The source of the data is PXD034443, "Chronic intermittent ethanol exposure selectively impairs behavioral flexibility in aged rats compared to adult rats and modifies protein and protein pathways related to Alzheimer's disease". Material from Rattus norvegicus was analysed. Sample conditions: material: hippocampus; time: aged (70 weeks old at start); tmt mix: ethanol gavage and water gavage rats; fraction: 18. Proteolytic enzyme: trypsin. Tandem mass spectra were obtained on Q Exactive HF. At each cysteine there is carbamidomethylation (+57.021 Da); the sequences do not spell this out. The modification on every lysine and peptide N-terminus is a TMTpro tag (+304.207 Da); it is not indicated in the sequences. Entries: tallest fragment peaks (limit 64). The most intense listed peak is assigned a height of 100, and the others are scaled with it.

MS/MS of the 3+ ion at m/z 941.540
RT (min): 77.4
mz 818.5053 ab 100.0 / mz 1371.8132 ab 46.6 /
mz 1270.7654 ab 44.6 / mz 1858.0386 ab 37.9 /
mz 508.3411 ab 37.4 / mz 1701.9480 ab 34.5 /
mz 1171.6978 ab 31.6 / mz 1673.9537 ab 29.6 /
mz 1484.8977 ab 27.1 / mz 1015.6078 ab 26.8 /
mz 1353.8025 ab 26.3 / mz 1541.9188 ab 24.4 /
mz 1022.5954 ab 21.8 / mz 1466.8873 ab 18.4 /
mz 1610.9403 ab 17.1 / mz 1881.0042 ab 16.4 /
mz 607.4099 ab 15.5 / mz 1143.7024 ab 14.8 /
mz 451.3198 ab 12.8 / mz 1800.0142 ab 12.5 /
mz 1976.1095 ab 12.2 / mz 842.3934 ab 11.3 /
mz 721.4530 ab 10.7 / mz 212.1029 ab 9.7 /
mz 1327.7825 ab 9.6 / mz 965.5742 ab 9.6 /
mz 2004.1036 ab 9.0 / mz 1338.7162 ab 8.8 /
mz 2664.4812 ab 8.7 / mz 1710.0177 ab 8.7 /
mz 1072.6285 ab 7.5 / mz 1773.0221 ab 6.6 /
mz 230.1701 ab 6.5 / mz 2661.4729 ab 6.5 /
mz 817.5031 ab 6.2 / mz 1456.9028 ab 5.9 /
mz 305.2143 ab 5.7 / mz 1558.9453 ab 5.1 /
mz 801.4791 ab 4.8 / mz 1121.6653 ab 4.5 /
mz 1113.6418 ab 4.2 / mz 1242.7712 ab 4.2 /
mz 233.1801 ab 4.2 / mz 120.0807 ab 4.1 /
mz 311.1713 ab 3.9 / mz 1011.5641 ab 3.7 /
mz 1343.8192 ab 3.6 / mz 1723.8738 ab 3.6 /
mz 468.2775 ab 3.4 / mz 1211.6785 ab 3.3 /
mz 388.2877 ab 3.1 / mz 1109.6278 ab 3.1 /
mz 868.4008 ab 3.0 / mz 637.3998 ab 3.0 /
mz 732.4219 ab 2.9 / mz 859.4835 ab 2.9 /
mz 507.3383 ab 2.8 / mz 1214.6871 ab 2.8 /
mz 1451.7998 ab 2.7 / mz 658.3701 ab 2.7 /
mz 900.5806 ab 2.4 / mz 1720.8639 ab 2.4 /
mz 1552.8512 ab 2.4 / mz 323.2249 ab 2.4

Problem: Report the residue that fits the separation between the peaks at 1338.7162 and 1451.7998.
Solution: They sit 113.0836 apart, and that matches leucine or isoleucine (L/I) (residue mass 113.0841).

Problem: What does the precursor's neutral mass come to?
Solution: By the relation M = (m/z − 1.00728) × 3, M is 2821.598 Da.

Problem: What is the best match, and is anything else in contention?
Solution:
* YKDGVVTIGCVGFPNVGK (prob. 99%)

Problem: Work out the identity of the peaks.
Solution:
120.0807: imm. F
212.1029: PN internal
305.2143: tag ion
311.1713: PNV internal
451.3198: y1
468.2775: b1
508.3411: y2
607.4099: y3
721.4530: y4
801.4791: y5-17
818.5053: y5
900.5806: b2
965.5742: y6
1015.6078: b3
1022.5954: y7
1072.6285: b4
1121.6653: y8
1143.7024: a5
1171.6978: b5
1242.7712: a6
1270.7654: b6
1338.7162: y10
1343.8192: a7
1353.8025: b7-18
1371.8132: b7
1451.7998: y11
1456.9028: a8
1466.8873: b8-18
1484.8977: b8
1541.9188: b9
1552.8512: y12
1673.9537: a10
1701.9480: b10
1858.0386: b12

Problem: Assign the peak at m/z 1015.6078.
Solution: The signal at m/z 1015.6078 is annotated b3: the first 3 residues (YKD), charge 1+.

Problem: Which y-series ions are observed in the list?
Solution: y1, y2, y3, y4, y5, y6, y7, y8, y10, y11 and y12.